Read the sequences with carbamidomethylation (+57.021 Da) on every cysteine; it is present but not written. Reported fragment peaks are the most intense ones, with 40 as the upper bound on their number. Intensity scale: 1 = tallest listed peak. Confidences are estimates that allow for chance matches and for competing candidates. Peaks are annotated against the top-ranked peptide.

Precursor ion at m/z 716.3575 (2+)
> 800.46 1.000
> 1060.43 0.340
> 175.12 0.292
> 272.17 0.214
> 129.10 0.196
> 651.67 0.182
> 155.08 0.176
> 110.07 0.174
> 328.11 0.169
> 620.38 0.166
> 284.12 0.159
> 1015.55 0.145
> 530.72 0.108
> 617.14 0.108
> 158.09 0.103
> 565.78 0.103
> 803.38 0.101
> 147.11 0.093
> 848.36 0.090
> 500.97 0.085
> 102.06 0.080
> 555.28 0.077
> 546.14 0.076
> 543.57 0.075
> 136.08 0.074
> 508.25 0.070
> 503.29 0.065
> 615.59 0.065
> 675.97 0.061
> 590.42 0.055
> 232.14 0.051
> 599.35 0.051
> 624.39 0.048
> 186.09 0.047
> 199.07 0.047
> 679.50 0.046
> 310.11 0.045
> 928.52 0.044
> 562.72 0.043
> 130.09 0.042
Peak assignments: a1 102.06, y1-NH3 158.09, y1 175.12, b2-H2O 199.07, b3-H2O 328.11, y4 503.29, y7 800.46, y8 928.52, y9 1015.55
Best match: ESEASQPTVIQSR, 0.90
Mods: none
Precursor mass error: +0.2 ppm
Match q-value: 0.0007
Protein's organism: Trypanosoma brucei
Observed mass: 1430.700 Da
Order taken from the database: E1-A4, P7-V9, I10-S12

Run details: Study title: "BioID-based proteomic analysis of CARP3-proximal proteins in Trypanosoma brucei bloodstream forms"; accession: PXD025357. The sample was prepared from Trypanosoma brucei. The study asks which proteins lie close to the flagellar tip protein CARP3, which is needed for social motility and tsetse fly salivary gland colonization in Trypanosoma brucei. Experimental condition: material: cells; time: bloodstream form. Protein cleavage by trypsin. MS/MS acquired on Q Exactive. Charge deconvolution was applied to those fragments whose charge was readable.